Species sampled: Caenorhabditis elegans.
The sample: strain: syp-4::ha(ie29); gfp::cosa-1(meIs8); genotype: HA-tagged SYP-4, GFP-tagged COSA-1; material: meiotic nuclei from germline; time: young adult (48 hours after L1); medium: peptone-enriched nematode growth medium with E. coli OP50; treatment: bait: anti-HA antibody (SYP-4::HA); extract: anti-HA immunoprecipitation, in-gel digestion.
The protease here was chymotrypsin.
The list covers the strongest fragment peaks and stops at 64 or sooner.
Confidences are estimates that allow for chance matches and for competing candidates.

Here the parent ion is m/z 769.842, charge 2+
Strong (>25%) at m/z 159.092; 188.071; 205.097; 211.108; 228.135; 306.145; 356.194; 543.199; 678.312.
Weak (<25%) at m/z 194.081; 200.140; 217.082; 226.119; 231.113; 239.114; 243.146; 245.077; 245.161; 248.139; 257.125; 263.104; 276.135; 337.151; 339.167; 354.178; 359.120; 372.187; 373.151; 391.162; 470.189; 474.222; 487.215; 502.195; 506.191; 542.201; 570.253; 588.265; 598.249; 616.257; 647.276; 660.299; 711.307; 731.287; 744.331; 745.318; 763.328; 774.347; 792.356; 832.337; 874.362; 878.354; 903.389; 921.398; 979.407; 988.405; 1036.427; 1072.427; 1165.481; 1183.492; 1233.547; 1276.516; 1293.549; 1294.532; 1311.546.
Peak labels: 205.10 [y1+ +W]; 306.15 [y2+ +T]; 678.31 [y5+ +KED]; 792.36 [y6+ +N]; 921.40 [y7+ +E]; 1036.43 [y8+ +D]; 1183.49 [y9+ +F]; 1311.55 [y10+ +Q]; 228.14 [b2+ +VQ]; 356.19 [b3+ +Q]; 1233.55 [b10+]; 660.30 [y5-H2O+]; 774.35 [y6-H2O+]; 903.39 [y7-H2O+]; 1165.48 [y9-H2O+]; 1293.55 [y10-H2O+]; 1294.53 [y10-NH3+]; 647.28 [y10-H2O++]; 711.31 [y11-H2O++]; 211.11 [b2-NH3+]; 339.17 [b3-NH3+]; 200.14 [a2+]; 217.08 [int(DT)]; 243.15 [int(NK)]; 245.08 [int(DE)]; 248.14 [int(QF-CO)]; 257.13 [int(QQ)]; 263.10 [int(FD)]; 276.14 [int(QF)]; 354.18 [int(ENK-H2O)]; 359.12 [int(DEN)]; 372.19 [int(ENK)]; 391.16 [int(QFD)]; 474.22 [int(KEDT)]; 487.22 [int(DENK)]; 506.19 [int(FDEN)]; 159.09 [imm. W]
Sequence: VQQFDENKEDTW, near certain
Calculated monoisotopic mass: 1537.6685 Da
Intensity explained: 62%
Bond coverage: 8 of 11
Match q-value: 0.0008
Source protein: Rab GDP dissociation inhibitor (gdi-1, Q2V4S2)
Location: 148-159
Organism: Caenorhabditis elegans
Neutral mass: 1537.669 Da